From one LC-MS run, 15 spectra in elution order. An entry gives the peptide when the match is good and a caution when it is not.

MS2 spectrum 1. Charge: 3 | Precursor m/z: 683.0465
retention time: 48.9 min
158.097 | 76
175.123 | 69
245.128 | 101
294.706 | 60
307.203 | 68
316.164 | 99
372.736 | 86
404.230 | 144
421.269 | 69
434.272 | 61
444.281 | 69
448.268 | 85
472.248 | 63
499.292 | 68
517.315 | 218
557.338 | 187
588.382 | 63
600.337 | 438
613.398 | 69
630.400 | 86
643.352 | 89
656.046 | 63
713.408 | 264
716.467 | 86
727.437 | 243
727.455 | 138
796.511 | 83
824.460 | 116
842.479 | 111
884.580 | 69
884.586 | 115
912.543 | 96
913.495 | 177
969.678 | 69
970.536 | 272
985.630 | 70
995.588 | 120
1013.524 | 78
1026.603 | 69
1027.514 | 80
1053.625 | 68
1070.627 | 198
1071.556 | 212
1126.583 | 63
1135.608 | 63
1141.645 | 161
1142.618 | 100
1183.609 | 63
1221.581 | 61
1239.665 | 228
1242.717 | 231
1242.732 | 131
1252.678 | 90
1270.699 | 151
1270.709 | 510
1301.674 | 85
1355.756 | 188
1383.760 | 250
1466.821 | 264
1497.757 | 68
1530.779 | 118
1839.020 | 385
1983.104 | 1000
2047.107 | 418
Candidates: {"(itraq4)-K(itraq4)GRNPATGAEIM(ox)IAASR": 0.90}
Calculated monoisotopic mass: 2046.1248 Da
Precursor mass error: -3.5 ppm
Neutral mass: 2046.118 Da
Peak assignments: b10 at 1270.709 | y10-CH4SO at 970.536 | b4-NH3 at 727.437 | a10 at 1242.717 | y13-CH4SO at 1239.665 | y5 at 517.315 | b8 at 1070.627 | y4 at 404.230 | b7-H2O at 995.588 | y8-CH4SO at 842.479 | y2-NH3 at 245.128 | y12-CH4SO at 1142.618 | y3-NH3 at 316.164 | b10-H2O at 1252.678 | b4²⁺ at 372.736 | b6-NH3²⁺ at 448.268 | b3-NH3 at 613.398 | b5²⁺ at 421.269 | b3-NH3²⁺ at 307.203 | y5-H2O at 499.292 | b8-NH3 at 1053.625

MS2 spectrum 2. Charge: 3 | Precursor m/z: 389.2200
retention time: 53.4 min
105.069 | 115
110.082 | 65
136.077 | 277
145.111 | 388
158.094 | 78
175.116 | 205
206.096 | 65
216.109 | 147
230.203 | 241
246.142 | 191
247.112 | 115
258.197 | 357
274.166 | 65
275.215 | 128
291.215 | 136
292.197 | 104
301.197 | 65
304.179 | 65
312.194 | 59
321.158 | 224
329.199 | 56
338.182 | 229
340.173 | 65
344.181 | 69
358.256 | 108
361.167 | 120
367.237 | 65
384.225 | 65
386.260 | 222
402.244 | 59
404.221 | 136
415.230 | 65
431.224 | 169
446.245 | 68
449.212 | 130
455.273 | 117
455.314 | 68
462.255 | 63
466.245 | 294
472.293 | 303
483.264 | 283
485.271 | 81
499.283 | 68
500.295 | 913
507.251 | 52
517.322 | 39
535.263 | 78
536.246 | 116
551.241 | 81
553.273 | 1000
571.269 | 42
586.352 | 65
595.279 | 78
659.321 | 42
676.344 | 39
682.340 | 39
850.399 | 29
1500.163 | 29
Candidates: {"(itraq4)-LQNISQYR": 0.99}
Calculated monoisotopic mass: 1164.6373 Da
Precursor mass error: +0.7 ppm
Neutral mass: 1164.638 Da
Peak assignments: y4 at 553.273 | b3 at 500.295 | cleaved tag at 145.111 | b1 at 258.197 | a3 at 472.293 | y3 at 466.245 | b3-NH3 at 483.264 | Imm-Y at 136.077 | y2 at 338.182 | y2-NH3 at 321.158 | y1 at 175.116 | y3-NH3 at 449.212 | y4-NH3 at 536.246 | a2 at 358.256 | y1-NH3 at 158.094 | y4-H2O at 535.263

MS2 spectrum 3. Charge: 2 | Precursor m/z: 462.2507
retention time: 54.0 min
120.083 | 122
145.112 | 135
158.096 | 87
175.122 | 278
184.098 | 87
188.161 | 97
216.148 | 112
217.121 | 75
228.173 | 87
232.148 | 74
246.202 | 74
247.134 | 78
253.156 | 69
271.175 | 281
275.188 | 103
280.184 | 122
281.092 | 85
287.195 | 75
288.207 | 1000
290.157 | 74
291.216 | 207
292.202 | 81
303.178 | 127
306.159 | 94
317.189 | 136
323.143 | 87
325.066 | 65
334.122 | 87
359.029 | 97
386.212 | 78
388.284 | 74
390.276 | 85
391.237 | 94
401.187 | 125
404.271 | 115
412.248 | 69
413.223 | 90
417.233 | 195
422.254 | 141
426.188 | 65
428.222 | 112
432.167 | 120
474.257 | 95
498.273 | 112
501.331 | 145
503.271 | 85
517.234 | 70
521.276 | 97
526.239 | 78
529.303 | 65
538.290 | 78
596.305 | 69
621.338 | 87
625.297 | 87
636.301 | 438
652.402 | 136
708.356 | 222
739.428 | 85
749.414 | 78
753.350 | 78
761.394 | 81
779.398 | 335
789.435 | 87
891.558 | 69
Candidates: {"(itraq4)-ASFADLR": 0.95}
Calculated monoisotopic mass: 922.4994 Da
Precursor mass error: -13.6 ppm
Neutral mass: 922.487 Da
Peak assignments: y2 at 288.207 | b5 at 636.301 | y2-NH3 at 271.175 | y1 at 175.122 | y6 at 708.356 | a3 at 422.254 | b2 at 303.178 | Imm-F at 120.083 | b1 at 216.148 | a2 at 275.188 | b4 at 521.276 | y5 at 621.338 | b4-H2O at 503.271

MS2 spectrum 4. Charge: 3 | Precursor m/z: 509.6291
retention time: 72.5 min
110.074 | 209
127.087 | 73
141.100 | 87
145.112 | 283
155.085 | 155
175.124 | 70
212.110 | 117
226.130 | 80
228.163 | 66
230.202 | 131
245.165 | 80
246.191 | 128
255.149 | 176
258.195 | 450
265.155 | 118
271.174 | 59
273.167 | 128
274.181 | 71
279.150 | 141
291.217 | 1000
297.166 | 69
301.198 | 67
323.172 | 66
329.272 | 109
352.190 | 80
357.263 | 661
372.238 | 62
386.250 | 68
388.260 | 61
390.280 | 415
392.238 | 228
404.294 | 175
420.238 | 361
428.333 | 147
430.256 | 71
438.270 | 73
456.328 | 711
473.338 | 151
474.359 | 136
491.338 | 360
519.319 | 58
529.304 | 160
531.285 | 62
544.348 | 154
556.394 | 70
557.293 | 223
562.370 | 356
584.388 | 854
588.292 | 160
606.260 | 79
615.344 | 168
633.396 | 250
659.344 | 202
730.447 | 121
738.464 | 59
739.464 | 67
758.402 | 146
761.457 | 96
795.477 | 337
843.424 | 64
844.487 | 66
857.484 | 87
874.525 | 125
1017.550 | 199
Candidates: {"(itraq4)-GAFHLVVAGGTTPR": 0.90}
Calculated monoisotopic mass: 1525.8487 Da
Precursor mass error: +11.0 ppm
Neutral mass: 1525.865 Da
Peak assignments: b3 at 420.238 | a3 at 392.238 | b4 at 557.293 | y7 at 659.344 | y8 at 758.402 | b4²⁺ at 279.150 | b2 at 273.167 | y9 at 857.484 | y5 at 531.285
Likely co-fragmented peptide: (itraq4)-LVVQPGGPAATVK(itraq4) [z=3] - b2 at 357.263 | y2 at 390.280 | b3 at 456.328 | y4 at 562.370 | b4 at 584.388 | b6 at 738.464 | b7 at 795.477

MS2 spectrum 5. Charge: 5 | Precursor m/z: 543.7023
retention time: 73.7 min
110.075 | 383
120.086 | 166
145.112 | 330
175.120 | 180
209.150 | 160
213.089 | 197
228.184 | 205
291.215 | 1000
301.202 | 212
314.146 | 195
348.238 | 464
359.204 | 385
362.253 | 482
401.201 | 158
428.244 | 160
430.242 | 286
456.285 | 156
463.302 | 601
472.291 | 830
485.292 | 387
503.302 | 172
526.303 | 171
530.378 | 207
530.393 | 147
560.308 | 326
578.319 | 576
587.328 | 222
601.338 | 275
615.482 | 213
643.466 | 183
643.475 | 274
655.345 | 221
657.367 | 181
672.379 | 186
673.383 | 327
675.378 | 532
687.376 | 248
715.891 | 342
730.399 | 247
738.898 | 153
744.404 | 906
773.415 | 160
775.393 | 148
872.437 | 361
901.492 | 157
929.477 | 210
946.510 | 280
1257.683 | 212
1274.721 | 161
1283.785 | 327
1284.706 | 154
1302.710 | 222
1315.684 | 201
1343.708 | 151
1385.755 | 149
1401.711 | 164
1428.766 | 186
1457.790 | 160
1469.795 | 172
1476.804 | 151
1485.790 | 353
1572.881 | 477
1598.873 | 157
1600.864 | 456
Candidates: {"(itraq4)-GK(itraq4)AGMK(itraq4)PTSEGVADFLAHHGK(itraq4)": 0.60}
Neutral mass: 2713.475 Da
Peak assignments: y1 at 291.215 | y2 at 348.238 | y3 at 485.292 | b15-NH3²⁺ at 946.510 | b11-NH3²⁺ at 730.399 | b11 at 1476.804

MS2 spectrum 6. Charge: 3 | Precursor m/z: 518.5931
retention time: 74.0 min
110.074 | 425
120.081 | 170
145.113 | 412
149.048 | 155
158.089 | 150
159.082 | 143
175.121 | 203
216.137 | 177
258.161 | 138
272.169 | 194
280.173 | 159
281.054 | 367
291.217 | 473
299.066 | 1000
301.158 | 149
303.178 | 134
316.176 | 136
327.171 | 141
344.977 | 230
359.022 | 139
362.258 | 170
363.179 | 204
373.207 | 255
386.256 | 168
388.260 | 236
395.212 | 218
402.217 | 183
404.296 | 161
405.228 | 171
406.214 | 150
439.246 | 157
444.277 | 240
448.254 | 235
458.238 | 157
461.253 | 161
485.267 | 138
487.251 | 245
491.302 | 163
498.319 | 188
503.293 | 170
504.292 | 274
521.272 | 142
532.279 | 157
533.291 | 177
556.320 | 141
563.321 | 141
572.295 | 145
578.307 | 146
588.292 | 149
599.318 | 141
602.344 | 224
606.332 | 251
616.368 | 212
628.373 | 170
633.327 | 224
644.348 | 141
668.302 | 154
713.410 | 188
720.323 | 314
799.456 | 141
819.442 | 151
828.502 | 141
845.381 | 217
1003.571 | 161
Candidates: {"(itraq4)-AM(ox)LEDM(ox)AILTGGR": 0.90}
Calculated monoisotopic mass: 1552.7711 Da
Precursor mass error: -8.8 ppm
Neutral mass: 1552.757 Da
Peak assignments: b5 at 720.323 | y6 at 616.368 | b2 at 363.179 | y1 at 175.121 | y5 at 503.293 | y1-NH3 at 158.089

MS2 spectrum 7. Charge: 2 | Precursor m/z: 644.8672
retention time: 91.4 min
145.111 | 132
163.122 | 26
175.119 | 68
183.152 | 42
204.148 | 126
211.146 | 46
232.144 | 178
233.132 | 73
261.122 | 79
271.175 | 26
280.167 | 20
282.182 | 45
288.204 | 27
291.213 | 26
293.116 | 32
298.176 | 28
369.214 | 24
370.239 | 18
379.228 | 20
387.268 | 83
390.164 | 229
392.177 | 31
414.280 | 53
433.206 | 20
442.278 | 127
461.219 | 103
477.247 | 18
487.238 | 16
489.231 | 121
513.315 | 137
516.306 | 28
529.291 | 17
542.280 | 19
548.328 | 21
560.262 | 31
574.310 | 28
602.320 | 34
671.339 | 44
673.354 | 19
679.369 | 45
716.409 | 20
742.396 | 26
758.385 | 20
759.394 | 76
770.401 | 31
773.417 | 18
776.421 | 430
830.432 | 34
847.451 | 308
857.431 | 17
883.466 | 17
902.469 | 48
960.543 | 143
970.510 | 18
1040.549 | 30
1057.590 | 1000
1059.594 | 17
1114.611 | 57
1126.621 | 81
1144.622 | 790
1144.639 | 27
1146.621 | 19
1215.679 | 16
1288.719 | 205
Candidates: {"(itraq4)-SPLAPYEVLR": 0.99}
Calculated monoisotopic mass: 1287.7309 Da
Precursor mass error: -8.5 ppm
Neutral mass: 1287.720 Da
Peak assignments: y9 at 1057.590 | y6 at 776.421 | y7 at 847.451 | int. PYE at 390.164 | prec at 1288.719 | b1 at 232.144 | y8 at 960.543 | b4 at 513.315 | b3 at 442.278 | a1 at 204.148 | int. PYEV at 489.231 | y3 at 387.268 | int. PY at 261.122 | y6-NH3 at 759.394 | y1 at 175.119 | b9 at 1114.611 | a3 at 414.280 | b7 at 902.469 | y5 at 679.369 | int. PLAPYE at 671.339 | y7-NH3 at 830.432 | int. YEV at 392.177 | y9-NH3 at 1040.549 | y4 at 516.306 | y2 at 288.204 | y2-NH3 at 271.175 | int. PLAP at 379.228 | b6 at 773.417 | y3-NH3 at 370.239

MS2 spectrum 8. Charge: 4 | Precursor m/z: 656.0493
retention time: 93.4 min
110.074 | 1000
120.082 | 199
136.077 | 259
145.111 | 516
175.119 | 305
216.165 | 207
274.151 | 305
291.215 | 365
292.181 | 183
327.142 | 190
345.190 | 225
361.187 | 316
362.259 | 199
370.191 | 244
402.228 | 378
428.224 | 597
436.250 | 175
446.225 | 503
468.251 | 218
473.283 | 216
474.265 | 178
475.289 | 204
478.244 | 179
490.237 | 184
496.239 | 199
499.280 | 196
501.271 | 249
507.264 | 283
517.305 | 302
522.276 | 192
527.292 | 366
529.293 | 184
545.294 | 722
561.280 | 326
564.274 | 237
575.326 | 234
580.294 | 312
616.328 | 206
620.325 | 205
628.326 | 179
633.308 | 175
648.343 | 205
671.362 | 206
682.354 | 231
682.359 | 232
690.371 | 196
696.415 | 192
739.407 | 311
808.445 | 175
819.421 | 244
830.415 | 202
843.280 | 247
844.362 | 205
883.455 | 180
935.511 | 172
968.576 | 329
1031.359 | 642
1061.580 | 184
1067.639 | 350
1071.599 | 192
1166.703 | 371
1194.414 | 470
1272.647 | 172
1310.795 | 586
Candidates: {"(itraq4)-EATVHGLTHSLHYGMGC(mmts)FEGER": 0.90}
Calculated monoisotopic mass: 2620.1743 Da
Precursor mass error: -2.4 ppm
Neutral mass: 2620.168 Da
Peak assignments: Imm-H at 110.074 | b4 at 545.294 | y9 at 1031.359 | b3-H2O at 428.224 | b3 at 446.225 | y10 at 1194.414 | b4-H2O at 527.292 | y3 at 361.187 | b10-H2O²⁺ at 580.294 | y1 at 175.119 | b1 at 274.151 | a4 at 517.305 | Imm-Y at 136.077 | b6²⁺ at 370.191 | b5 at 682.359 | b2 at 345.190 | b8-H2O²⁺ at 468.251 | Imm-F at 120.082 | b8-H2O at 935.511

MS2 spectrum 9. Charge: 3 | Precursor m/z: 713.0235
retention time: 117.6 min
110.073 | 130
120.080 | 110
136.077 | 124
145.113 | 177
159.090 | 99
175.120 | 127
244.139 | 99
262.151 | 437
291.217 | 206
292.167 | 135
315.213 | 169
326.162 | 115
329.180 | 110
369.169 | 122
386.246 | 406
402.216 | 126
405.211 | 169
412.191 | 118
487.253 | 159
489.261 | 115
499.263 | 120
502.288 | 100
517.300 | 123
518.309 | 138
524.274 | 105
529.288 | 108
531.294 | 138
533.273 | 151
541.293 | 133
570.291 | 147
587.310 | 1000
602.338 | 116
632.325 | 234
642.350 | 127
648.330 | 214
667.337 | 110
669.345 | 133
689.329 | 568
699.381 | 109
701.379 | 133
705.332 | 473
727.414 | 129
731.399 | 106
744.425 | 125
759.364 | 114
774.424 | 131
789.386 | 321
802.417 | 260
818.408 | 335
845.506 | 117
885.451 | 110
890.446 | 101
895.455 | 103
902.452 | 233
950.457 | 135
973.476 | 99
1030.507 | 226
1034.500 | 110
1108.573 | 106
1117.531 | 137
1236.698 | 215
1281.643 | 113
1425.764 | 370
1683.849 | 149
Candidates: {"(itraq4)-AVAMDGLM(ox)ASGALSDPLDSR": 0.80, "(itraq4)-AVAM(ox)DGLMASGALSDPLDSR": 0.10}
The doubt is over which residue is modified.
Neutral mass: 2136.049 Da
Peak assignments for the first candidate: y5 at 587.310 | b6 at 689.329 | y2 at 262.151 | b3 at 386.246 | y7 at 789.386 | b7 at 802.417 | b5 at 632.325 | y8 at 902.452 | y10 at 1030.507 | b2 at 315.213 | y9²⁺ at 487.253 | y5-NH3 at 570.291 | y11 at 1117.531 | a7 at 774.424 | y1 at 175.120 | b4 at 517.300 | int. SGAL at 329.180 | b8-CH4SO at 885.451 | y2-H2O at 244.139 | y9 at 973.476

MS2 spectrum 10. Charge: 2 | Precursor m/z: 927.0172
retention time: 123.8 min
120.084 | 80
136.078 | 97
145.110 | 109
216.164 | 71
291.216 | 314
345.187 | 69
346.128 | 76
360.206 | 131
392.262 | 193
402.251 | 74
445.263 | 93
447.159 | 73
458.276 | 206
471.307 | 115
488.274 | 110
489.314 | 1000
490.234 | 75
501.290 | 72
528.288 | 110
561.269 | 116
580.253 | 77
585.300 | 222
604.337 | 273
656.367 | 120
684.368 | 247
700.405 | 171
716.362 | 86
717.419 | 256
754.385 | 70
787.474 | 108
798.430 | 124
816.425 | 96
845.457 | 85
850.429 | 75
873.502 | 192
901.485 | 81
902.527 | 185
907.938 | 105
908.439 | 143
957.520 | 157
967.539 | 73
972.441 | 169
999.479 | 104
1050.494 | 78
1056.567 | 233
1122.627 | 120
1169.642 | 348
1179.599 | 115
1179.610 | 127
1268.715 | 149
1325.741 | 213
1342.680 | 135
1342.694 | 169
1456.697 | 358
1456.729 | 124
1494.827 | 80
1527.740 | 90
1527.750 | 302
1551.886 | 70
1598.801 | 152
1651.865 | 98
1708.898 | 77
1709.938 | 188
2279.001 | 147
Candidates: {"(itraq4)-GTGPAGVIVAADVLGAAGGR": 0.90}
Calculated monoisotopic mass: 1852.0288 Da
Precursor mass error: -4.9 ppm
Neutral mass: 1852.020 Da
Peak assignments: y13 at 1169.642 | b7 at 684.368 | y12 at 1056.567 | b6 at 585.300 | y15 at 1325.741 | y8 at 700.405 | y11 at 957.520 | y14 at 1268.715 | b3 at 360.206 | b5 at 528.288 | y19 at 1651.865

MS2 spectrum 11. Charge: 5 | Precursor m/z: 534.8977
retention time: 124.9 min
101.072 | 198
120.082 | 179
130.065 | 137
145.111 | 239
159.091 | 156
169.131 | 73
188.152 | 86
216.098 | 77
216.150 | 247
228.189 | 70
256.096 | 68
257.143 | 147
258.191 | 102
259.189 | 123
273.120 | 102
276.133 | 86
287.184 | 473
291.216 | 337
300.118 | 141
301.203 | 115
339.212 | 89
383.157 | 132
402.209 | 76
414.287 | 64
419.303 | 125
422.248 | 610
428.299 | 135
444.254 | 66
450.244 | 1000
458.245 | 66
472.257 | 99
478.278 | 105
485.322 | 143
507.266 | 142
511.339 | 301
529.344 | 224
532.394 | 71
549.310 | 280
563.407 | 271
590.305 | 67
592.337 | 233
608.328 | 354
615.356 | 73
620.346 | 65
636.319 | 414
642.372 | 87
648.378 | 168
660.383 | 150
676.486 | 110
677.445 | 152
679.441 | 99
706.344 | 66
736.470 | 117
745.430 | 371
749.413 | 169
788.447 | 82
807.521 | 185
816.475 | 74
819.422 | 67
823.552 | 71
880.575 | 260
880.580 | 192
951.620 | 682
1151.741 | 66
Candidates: {"(itraq4)-AAYWLSQGAQPSDTVAGFLK(itraq4)K(itraq4)": 0.99}
Calculated monoisotopic mass: 2669.4543 Da
Precursor mass error: -0.8 ppm
Neutral mass: 2669.452 Da
Peak assignments: b3 at 450.244 | y6 at 951.620 | a3 at 422.248 | b2 at 287.184 | b4 at 636.319 | a4 at 608.328 | y1 at 291.216 | y2 at 563.407 | b1 at 216.150 | Imm-Q at 101.072 | y5 at 880.580 | Imm-F at 120.082 | b5 at 749.413 | Imm-W at 159.091 | int. PSD at 300.118 | a2 at 259.189 | y3 at 676.486 | int. SQG at 273.120 | a1 at 188.152 | int. AGF at 276.133 | int. SQ at 216.098 | y13-H2O²⁺ at 816.475 | y4 at 823.552 | y8 at 1151.741

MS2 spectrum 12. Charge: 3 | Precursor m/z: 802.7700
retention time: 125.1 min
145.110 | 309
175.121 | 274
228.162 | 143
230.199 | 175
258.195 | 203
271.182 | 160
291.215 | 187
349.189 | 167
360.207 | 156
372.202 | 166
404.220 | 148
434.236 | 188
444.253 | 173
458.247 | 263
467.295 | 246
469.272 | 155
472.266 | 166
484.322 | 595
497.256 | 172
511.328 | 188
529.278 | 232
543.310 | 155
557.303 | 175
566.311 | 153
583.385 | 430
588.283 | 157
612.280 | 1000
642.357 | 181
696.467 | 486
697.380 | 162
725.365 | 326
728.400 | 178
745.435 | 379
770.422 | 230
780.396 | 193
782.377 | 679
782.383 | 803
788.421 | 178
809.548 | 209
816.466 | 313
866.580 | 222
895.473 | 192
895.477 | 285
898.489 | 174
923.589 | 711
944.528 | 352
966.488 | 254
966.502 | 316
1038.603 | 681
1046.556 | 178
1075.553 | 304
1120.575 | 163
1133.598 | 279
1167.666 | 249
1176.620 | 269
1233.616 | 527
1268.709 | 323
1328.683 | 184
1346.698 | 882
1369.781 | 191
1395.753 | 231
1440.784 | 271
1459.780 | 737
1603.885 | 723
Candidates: {"(itraq4)-SQHDIGIAATTEDGGLIVPVLR": 0.99}
Calculated monoisotopic mass: 2405.3036 Da
Precursor mass error: -6.4 ppm
Neutral mass: 2405.288 Da
Peak assignments: b4 at 612.280 | b6 at 782.383 | y9 at 923.589 | y10 at 1038.603 | y4 at 484.322 | y6 at 696.467 | y5 at 583.385 | b5 at 725.365 | y12 at 1268.709 | b8 at 966.502 | cleaved tag at 145.110 | b7 at 895.477 | y1 at 175.121 | y14 at 1440.784 | y11 at 1167.666 | y4-NH3 at 467.295 | y8 at 866.580 | y7 at 809.548 | y13 at 1369.781 | b3 at 497.256 | b10-H2O at 1120.575

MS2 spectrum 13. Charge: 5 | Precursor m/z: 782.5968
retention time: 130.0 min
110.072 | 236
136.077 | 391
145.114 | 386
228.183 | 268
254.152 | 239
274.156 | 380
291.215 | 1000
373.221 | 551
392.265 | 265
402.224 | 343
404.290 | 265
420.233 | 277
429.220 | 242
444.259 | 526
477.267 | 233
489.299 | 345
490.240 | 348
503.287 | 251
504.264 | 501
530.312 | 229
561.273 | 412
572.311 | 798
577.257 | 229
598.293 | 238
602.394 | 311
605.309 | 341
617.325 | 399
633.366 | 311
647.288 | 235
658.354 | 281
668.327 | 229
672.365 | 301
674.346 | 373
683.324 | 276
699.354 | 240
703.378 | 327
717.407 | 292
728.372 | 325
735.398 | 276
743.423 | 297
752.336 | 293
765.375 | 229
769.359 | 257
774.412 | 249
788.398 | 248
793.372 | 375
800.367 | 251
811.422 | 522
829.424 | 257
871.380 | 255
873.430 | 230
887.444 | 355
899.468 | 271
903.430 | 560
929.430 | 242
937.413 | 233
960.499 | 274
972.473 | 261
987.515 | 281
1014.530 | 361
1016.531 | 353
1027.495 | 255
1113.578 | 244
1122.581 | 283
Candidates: {"(itraq4)-VEMIGNDLQMDTGVGTC(mmts)GK(itraq4)DGQSVPVGVGQPTLK(itraq4)": 0.60}
Neutral mass: 3907.948 Da
Peak assignments: y1 at 291.215 | b7 at 903.430 | b2 at 373.221 | b3 at 504.264 | b8 at 1016.531 | y4 at 602.394 | y16³⁺ at 633.366 | y20-H2O²⁺ at 1122.581 | b6 at 788.398

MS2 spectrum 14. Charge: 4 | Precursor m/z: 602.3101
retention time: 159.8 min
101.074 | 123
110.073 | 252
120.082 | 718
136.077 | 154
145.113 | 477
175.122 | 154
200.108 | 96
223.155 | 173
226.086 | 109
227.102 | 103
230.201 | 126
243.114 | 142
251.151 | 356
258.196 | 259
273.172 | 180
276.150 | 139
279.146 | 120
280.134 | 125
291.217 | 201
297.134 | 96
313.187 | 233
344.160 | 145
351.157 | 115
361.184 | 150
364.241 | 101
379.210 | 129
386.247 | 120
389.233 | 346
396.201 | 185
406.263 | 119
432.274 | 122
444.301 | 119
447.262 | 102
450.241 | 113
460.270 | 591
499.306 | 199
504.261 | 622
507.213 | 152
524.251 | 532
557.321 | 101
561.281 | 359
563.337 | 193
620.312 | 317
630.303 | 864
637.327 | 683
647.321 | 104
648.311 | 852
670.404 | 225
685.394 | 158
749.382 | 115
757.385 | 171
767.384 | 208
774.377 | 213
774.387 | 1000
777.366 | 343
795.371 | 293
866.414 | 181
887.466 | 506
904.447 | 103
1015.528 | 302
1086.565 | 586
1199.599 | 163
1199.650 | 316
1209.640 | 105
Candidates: {"(itraq4)-IMDGSFANQVLAQIHLYGER": 0.99}
Calculated monoisotopic mass: 2405.2283 Da
Precursor mass error: -7.1 ppm
Neutral mass: 2405.211 Da
Peak assignments: y6 at 774.387 | b5-H2O at 630.303 | b5 at 648.311 | Imm-F at 120.082 | y5 at 637.327 | b3 at 504.261 | y9 at 1086.565 | y4 at 524.251 | y7 at 887.466 | b4 at 561.281 | int. IH at 251.151 | b2 at 389.233 | b6-H2O at 777.366 | y5-NH3 at 620.312 | y10 at 1199.650 | y8 at 1015.528 | b6 at 795.371 | b1 at 258.196 | Imm-H at 110.073 | int. LAQ at 313.187 | a6 at 767.384 | b7 at 866.414 | int. IH-CO at 223.155 | y1 at 175.122 | Imm-Y at 136.077 | y4-NH3 at 507.213 | y3 at 361.184 | y3-NH3 at 344.160 | int. QIH at 379.210 | a1 at 230.201

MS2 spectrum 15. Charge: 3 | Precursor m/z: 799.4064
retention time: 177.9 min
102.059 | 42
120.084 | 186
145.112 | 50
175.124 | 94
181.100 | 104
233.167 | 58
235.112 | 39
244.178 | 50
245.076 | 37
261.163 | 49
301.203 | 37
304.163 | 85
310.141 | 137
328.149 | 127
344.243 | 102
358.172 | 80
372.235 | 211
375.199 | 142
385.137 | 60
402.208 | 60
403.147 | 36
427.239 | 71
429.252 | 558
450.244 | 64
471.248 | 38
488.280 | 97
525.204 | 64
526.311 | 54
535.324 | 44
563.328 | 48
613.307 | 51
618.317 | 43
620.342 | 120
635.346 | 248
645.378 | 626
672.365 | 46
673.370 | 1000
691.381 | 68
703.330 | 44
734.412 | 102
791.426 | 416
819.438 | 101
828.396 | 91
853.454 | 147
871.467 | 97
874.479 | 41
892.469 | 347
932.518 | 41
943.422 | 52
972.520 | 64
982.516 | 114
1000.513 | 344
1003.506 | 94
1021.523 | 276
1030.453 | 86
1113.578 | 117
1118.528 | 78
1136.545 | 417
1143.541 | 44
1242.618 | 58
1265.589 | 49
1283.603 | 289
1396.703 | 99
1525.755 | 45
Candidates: {"(itraq4)-VGAGPFPTELFDETGVFLAER": 0.99}
Calculated monoisotopic mass: 2395.2182 Da
Precursor mass error: -8.7 ppm
Neutral mass: 2395.197 Da
Peak assignments: b6 at 673.370 | a6 at 645.378 | b4 at 429.252 | y10 at 1136.545 | y7 at 791.426 | y8 at 892.469 | b9 at 1000.513 | y11 at 1283.603 | y9 at 1021.523 | y5 at 635.346 | b3 at 372.235 | b8-H2O at 853.454 | y3 at 375.199 | int. PTE at 328.149 | b10 at 1113.578 | b9-H2O at 982.516 | a3 at 344.243 | y6 at 734.412 | y12 at 1396.703 | y4 at 488.280 | b8 at 871.467 | y9-H2O at 1003.506 | y2 at 304.163 | y3-NH3 at 358.172 | y10-H2O at 1118.528 | a9 at 972.520 | b5 at 526.311 | b1 at 244.178 | y11-H2O at 1265.589 | y13 at 1525.755 | y5-NH3 at 618.317 | y8-H2O at 874.479 | y4-NH3 at 471.248 | b2 at 301.203 | int. DE at 245.076

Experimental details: Material from Acidithiobacillus ferrooxidans ATCC 53993 was analysed. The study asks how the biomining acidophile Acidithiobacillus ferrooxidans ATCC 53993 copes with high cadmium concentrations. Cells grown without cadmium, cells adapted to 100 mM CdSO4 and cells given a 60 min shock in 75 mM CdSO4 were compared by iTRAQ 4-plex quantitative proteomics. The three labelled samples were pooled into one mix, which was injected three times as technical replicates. The sample: strain: ATCC 53993; material: cells; itraq mix: control (114), adapted to 100 mM CdSO4 (115), 60 min shock in 75 mM CdSO4 (116). Peptides were generated by digestion with trypsin. The instrument was TripleTOF 5600.